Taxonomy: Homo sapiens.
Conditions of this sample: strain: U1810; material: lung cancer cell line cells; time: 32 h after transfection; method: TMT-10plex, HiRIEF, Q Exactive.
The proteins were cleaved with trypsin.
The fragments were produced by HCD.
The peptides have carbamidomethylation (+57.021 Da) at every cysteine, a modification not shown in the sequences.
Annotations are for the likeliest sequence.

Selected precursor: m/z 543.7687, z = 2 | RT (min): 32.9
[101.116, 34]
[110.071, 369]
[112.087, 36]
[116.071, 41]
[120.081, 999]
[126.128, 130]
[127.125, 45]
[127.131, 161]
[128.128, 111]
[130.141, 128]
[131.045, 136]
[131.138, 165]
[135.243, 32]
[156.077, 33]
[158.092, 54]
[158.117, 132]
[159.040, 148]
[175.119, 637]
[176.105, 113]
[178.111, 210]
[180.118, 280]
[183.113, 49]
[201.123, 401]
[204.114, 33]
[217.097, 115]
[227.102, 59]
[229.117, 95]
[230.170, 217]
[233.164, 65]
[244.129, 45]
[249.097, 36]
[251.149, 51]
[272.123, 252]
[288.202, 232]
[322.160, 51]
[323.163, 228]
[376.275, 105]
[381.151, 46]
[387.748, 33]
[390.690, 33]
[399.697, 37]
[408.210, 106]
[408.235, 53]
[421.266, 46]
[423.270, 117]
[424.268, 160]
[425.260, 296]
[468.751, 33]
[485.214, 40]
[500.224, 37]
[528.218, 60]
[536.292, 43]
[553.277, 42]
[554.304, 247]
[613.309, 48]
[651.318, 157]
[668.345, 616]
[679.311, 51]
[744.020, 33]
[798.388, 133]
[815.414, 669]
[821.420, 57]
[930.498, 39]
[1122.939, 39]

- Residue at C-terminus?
  Arginine, i.e. R.

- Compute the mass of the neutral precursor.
  1085.523 Da; that is (m/z − 1.00728) times 2.

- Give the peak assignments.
  175.119 → y(1)
288.202 → y(2)
425.260 → y(3)
554.304 → y(4)
668.345 → y(5)
815.414 → y(6)
408.210 → y(6)²⁺
159.040 → b(1)
272.123 → b(2)
158.092 → y(1)-NH3
408.235 → y(3)-NH3
536.292 → y(4)-H2O
651.318 → y(5)-NH3
798.388 → y(6)-NH3
399.697 → y(6)-NH3²⁺
131.045 → a(1)
244.129 → a(2)
251.149 → int. HL
381.151 → int. NEH
528.218 → int. FNEH
110.071 → imm H
112.087 → imm R-NH3
120.081 → imm F

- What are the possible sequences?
  [+43.0058]-DIFNEHLR (confident, 99%)

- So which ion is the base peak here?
  m/z 120.081 corresponds to imm F, i.e. the immonium ion of phenylalanine.